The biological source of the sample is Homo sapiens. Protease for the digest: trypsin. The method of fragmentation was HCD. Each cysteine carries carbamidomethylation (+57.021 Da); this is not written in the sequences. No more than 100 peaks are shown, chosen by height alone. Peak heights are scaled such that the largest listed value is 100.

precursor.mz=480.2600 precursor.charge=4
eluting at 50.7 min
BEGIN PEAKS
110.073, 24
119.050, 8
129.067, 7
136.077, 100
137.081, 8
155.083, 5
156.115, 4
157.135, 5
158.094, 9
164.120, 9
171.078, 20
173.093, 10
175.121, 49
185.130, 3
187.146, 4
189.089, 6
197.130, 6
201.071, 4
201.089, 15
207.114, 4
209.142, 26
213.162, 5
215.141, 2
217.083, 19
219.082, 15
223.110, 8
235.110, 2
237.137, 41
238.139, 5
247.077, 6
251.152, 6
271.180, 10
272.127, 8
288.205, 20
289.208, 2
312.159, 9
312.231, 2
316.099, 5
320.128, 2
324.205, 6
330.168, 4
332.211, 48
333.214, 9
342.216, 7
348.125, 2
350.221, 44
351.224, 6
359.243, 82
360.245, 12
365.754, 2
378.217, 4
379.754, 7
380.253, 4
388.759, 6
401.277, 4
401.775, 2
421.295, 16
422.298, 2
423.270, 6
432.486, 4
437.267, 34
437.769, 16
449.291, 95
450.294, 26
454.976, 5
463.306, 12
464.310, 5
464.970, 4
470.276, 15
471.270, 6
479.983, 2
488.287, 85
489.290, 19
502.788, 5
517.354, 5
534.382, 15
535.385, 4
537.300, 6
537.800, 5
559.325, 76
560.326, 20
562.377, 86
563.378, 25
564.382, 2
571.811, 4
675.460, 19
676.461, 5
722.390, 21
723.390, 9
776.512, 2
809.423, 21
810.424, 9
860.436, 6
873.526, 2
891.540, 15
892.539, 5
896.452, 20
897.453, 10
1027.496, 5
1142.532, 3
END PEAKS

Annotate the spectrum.
imm. H (110.073); imm. Y (136.077); imm. Y 13C (137.081); int AL-CO (157.135); y1-NH3 (158.094); int AE-CO (173.093); y1 (175.121); int AL (185.130); int LT-CO (187.146); int TD-CO (189.089); int LT-H2O (197.130); int MS-H2O (201.071); int AE (201.089); int YA-CO (207.114); a2 (209.142); int VL (213.162); int LT (215.141); int TD (217.083); int MS (219.082); int YA (235.110); b2 (237.137); b2 13C (238.139); int DM (247.077); y2-NH3 (271.180); int AEA (272.127); y2 (288.205); y2 13C (289.208); int LTD-H2O (312.159); int VLV (312.231); int LTD (330.168); b3-H2O (332.211); b3-H2O 13C (333.214); y3-NH3 (342.216); int TDM (348.125); b3 (350.221); b3 13C (351.224); y3 (359.243); y3 13C (360.245); b7-H2O^2+ (379.754); b7-H2O^2+ 13C (380.253); b7^2+ (388.759); a4 (421.295); a4 13C (422.298); b8-H2O^2+ (437.267); b8-H2O^2+ 13C (437.769); b4 (449.291); b4 13C (450.294); y4-H2O (470.276); y4 (488.287); y4 13C (489.290); b9-H2O^2+ (502.788); a5 (534.382); a5 13C (535.385); y5 (559.325); y5 13C (560.326); b5 (562.377); b5 13C (563.378); b5 13C2 (564.382); b6 (675.460); b6 13C (676.461); y6 (722.390); y6 13C (723.390); b7 (776.512); y7 (809.423); y7 13C (810.424); b8-H2O (873.526); b8 (891.540); b8 13C (892.539); y8 (896.452); y8 13C (897.453); y9 (1027.496); y10 (1142.532)

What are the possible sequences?
1. HVLVILTDMSSYAEALR (confidence 99%)

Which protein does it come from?
V-type proton ATPase subunit B, kidney isoform (ATP6V1B1, P15313), residues 286 to 302 (not unique: other genes encoding it, 1).